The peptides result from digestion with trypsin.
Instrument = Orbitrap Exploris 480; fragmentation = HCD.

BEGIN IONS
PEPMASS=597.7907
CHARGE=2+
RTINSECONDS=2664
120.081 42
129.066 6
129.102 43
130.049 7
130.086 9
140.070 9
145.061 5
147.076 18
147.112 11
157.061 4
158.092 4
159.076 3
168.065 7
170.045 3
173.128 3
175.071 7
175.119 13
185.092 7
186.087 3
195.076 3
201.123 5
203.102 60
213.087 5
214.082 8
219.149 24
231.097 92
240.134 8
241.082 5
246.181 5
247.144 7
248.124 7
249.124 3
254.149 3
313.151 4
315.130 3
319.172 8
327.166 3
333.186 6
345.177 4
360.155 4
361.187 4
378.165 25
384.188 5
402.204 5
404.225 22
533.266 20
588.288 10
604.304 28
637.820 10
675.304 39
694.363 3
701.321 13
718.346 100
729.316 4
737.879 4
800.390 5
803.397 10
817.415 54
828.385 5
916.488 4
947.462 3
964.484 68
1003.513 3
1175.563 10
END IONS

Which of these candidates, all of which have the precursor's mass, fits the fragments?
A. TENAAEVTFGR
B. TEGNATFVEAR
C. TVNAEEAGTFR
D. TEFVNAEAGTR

The answer is TEFVNAEAGTR, option D.

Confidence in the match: 99%
Annotation: y1 = 175.119, y3 = 333.186, y4 = 404.225, y5 = 533.266, y6 = 604.304, y7 = 718.346, y8 = 817.415, y9 = 964.484, b2 = 231.097, b3 = 378.165, y1-NH3 = 158.092, y7-NH3 = 701.321, y8-NH3 = 800.390, y9-NH3 = 947.462, b2-H2O = 213.087, b3-H2O = 360.155, a2 = 203.102, AG internal = 129.066, GT internal = 159.076, NA internal = 186.087, FV-CO internal = 219.149, FV internal = 247.144, NAE internal = 315.130, FVN internal = 361.187, Imm-F = 120.081